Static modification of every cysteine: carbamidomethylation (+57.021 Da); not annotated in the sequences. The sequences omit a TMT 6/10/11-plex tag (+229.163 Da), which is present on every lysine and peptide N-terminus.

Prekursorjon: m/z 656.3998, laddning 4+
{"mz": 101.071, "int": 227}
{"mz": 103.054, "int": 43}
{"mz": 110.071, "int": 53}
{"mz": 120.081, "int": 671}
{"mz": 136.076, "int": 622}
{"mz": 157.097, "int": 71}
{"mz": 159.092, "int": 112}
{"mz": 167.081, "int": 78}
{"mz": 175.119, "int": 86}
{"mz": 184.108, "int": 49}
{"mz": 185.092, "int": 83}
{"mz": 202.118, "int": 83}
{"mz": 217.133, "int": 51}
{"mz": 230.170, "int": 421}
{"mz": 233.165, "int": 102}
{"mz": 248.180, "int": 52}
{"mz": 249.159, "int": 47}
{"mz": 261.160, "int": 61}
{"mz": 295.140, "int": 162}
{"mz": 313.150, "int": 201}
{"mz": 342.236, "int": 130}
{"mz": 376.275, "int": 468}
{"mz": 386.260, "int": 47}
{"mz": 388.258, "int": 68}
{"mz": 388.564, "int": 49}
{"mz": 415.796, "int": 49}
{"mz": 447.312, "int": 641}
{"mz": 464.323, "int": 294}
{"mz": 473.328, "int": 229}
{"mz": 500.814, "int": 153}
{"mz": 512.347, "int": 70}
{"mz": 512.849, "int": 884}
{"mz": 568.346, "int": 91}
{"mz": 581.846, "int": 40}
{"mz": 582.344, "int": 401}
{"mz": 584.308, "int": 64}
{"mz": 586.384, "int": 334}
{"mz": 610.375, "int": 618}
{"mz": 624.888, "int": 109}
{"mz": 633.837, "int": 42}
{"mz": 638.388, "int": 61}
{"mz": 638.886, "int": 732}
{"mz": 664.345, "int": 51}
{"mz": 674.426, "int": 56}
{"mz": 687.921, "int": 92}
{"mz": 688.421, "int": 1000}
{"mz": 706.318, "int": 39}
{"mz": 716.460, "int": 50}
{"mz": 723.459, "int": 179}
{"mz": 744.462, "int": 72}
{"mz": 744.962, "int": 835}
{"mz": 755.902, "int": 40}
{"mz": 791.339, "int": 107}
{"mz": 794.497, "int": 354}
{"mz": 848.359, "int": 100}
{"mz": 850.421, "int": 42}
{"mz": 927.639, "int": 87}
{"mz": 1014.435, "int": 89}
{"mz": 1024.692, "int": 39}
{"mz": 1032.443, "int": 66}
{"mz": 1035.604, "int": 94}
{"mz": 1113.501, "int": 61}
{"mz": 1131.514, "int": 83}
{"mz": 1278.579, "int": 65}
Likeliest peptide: TSKPQYLVLVPSQLYAK (confidence 0.99)
Mods: only the fixed ones
Monoisotopic mass: 2621.5765 Da
Precursor mass error: -2.4 ppm
Measured neutral mass: 2621.570 Da
Residues the ladder does not order: T1-K3, P4-Q5, P11-Q13
Ion assignments:
{"mz": 101.071, "int": 227} = imm(Q)
{"mz": 103.054, "int": 43} = ?
{"mz": 110.071, "int": 53} = ?
{"mz": 120.081, "int": 671} = ?
{"mz": 136.076, "int": 622} = imm(Y)
{"mz": 157.097, "int": 71} = int(PS-CO)
{"mz": 159.092, "int": 112} = ?
{"mz": 167.081, "int": 78} = int(PS-H2O)
{"mz": 175.119, "int": 86} = ?
{"mz": 184.108, "int": 49} = ?
{"mz": 185.092, "int": 83} = int(PS)
{"mz": 202.118, "int": 83} = ?
{"mz": 217.133, "int": 51} = ?
{"mz": 230.170, "int": 421} = intact tag
{"mz": 233.165, "int": 102} = ?
{"mz": 248.180, "int": 52} = ?
{"mz": 249.159, "int": 47} = ?
{"mz": 261.160, "int": 61} = ?
{"mz": 295.140, "int": 162} = int(PSQ-H2O)
{"mz": 313.150, "int": 201} = int(PSQ)
{"mz": 342.236, "int": 130} = ?
{"mz": 376.275, "int": 468} = y1
{"mz": 386.260, "int": 47} = ?
{"mz": 388.258, "int": 68} = b3^2+
{"mz": 388.564, "int": 49} = ?
{"mz": 415.796, "int": 49} = ?
{"mz": 447.312, "int": 641} = y2
{"mz": 464.323, "int": 294} = ?
{"mz": 473.328, "int": 229} = ?
{"mz": 500.814, "int": 153} = b5^2+
{"mz": 512.347, "int": 70} = ?
{"mz": 512.849, "int": 884} = ?
{"mz": 568.346, "int": 91} = ?
{"mz": 581.846, "int": 40} = ?
{"mz": 582.344, "int": 401} = b6^2+
{"mz": 584.308, "int": 64} = ?
{"mz": 586.384, "int": 334} = ?
{"mz": 610.375, "int": 618} = y3
{"mz": 624.888, "int": 109} = ?
{"mz": 633.837, "int": 42} = ?
{"mz": 638.388, "int": 61} = ?
{"mz": 638.886, "int": 732} = b7^2+
{"mz": 664.345, "int": 51} = ?
{"mz": 674.426, "int": 56} = ?
{"mz": 687.921, "int": 92} = ?
{"mz": 688.421, "int": 1000} = b8^2+
{"mz": 706.318, "int": 39} = ?
{"mz": 716.460, "int": 50} = ?
{"mz": 723.459, "int": 179} = y4
{"mz": 744.462, "int": 72} = ?
{"mz": 744.962, "int": 835} = b9^2+
{"mz": 755.902, "int": 40} = ?
{"mz": 791.339, "int": 107} = ?
{"mz": 794.497, "int": 354} = b10^2+
{"mz": 848.359, "int": 100} = ?
{"mz": 850.421, "int": 42} = ?
{"mz": 927.639, "int": 87} = ?
{"mz": 1014.435, "int": 89} = ?
{"mz": 1024.692, "int": 39} = ?
{"mz": 1032.443, "int": 66} = ?
{"mz": 1035.604, "int": 94} = y7
{"mz": 1113.501, "int": 61} = ?
{"mz": 1131.514, "int": 83} = ?
{"mz": 1278.579, "int": 65} = ?

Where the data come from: The material is from Canis lupus. Sample conditions: material: serum. The enzyme used for digestion was trypsin. Note that the instrument was Q Exactive.